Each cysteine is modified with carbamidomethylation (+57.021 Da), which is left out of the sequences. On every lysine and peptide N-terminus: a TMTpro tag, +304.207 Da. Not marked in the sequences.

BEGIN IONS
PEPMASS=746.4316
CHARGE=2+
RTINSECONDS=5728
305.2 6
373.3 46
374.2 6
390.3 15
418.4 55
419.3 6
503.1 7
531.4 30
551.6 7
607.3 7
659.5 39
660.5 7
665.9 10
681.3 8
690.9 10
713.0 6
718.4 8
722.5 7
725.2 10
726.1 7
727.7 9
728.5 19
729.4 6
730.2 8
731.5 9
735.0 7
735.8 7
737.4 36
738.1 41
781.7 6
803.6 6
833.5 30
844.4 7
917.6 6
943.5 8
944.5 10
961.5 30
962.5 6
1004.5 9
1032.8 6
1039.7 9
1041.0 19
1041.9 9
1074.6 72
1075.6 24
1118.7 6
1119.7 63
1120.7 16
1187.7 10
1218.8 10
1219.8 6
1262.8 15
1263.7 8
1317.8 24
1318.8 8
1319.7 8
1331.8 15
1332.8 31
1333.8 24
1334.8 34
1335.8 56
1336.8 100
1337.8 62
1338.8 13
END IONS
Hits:
#1 LLQSGNSDVVR, probability 0.99
Elemental formula: C57[13C]7H111N17[15N]2O21 | Calculated monoisotopic mass: 1490.8377 Da | Error: +7.3 ppm | Share of listed intensity explained: 49% | Backbone bonds with an ion: 9 of 10 | Source protein: Plakophilin-1 (PKP1, Q13835) | Residues: 603-613 | Measured neutral mass: 1490.849 Da
Matched peaks:
y_3: 373.3
y_3 iso1: 374.2
a_1: 390.3
b_1: 418.4
b_1 iso1: 419.3
b_2: 531.4
b_3: 659.5
b_3 iso1: 660.5
b_4-H2O: 728.5
parent-H2O++: 737.4
b_5: 803.6
y_8: 833.5
b_6: 917.6
y_9-H2O: 943.5
y_9-NH3: 944.5
y_9: 961.5
y_9 iso1: 962.5
b_7: 1004.5
y_10: 1074.6
y_10 iso1: 1075.6
b_8: 1119.7
b_8 iso1: 1120.7
b_9: 1218.8
b_9 iso1: 1219.8
b_10: 1317.8
b_10 iso1: 1318.8

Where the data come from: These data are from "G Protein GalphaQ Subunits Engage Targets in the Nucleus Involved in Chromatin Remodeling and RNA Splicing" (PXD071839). The origin of the sample is Homo sapiens. Recorded for this sample: strain: HEK293A; material: cells; extract: streptavidin pulldown of biotinylated proteins; multiplexed conditions: Galphaq(Q209L)-TurboID, Galphaq(wild type)-TurboID, TurboID-CaaX control. Digestion protease: trypsin. Instrument and fragmentation method: Orbitrap Fusion, CID. Expect fragment mass errors of up to 0.5 m/z.